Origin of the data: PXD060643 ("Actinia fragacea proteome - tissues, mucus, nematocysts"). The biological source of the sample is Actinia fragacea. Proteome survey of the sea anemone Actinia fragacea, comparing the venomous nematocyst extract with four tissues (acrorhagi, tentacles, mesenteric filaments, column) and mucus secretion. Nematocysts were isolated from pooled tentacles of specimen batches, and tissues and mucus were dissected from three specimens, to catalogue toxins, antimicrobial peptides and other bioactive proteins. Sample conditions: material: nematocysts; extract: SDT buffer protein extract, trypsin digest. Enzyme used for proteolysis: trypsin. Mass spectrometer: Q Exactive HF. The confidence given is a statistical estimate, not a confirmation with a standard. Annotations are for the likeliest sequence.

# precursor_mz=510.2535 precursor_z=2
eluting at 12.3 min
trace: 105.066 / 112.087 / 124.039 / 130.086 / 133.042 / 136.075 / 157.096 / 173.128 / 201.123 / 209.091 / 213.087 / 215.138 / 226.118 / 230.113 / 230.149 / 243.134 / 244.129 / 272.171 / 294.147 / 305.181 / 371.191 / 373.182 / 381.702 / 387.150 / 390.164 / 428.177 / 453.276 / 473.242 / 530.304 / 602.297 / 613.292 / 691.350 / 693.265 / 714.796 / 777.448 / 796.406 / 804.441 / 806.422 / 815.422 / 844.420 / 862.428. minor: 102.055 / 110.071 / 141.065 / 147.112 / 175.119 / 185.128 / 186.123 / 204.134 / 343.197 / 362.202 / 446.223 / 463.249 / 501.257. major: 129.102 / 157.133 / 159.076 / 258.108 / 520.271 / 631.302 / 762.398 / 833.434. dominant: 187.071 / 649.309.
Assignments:
- y_1 +K, 147.112
- y_2 +G, 204.134
- y_3 +T, 305.181
- y_4 +G, 362.202
- y_5 +T, 463.249
- y_6 +G, 520.271
- y_7 +E, 649.309
- y_8 +I, 762.398
- y_8^2+, 381.702
- y_9 +A, 833.434
- b_2 +GE, 187.071
- b_3 +A, 258.108
- b_4 +I, 371.191
- y_1-H2O, 129.102
- y_1-NH3, 130.086
- y_2-H2O, 186.123
- y_5-NH3, 446.223
- y_7-H2O, 631.302
- y_9-H2O, 815.422
- a_2, 159.076
- a_3, 230.113
- a_4, 343.197
- int. AI-CO, 157.133
- int. AI, 185.128
- int. IE-CO, 215.138
- int. IE, 243.134
- Imm-E, 102.055
Putative peptide: GEAIEGTGTGK 99%
PTMs: none
Elemental formula: C41H70N12O18
Calculated monoisotopic mass: 1018.4931 Da
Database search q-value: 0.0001
Protein match: Sodium/calcium exchanger NCL1-like isoform X1 (LOC116296137, A0A6P8I4W2)
Protein positions: 168-178
Neutral mass: 1018.492 Da
Order not shown by the fragments: G1-E2